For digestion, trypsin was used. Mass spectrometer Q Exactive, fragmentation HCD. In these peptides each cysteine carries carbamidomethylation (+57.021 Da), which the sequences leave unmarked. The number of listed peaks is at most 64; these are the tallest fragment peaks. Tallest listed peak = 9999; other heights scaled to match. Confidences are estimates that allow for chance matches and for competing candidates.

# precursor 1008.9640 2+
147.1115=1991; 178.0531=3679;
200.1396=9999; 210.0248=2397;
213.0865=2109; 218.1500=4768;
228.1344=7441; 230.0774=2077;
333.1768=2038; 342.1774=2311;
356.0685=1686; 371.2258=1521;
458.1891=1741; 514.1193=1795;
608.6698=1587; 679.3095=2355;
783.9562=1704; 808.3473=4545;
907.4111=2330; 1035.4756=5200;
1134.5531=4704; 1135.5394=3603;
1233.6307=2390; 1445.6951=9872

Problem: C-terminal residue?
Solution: Lysine, i.e. K.

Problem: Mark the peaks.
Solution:
* 147.1115 = y1
* 218.1500 = y2
* 333.1768 = y3
* 679.3095 = y6
* 808.3473 = y7
* 907.4111 = y8
* 1035.4756 = y9
* 1134.5531 = y10
* 1233.6307 = y11
* 1445.6951 = y13
* 228.1344 = b2
* 342.1774 = b3
* 200.1396 = a2
* 213.0865 = int. DP
* 230.0774 = int. ND
* 458.1891 = int. LNDD

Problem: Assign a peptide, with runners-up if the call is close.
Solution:
- NLNDDPDVVQVECSVN[+0.9840]AK (prob. 99%)

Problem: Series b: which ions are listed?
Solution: b2 and b3.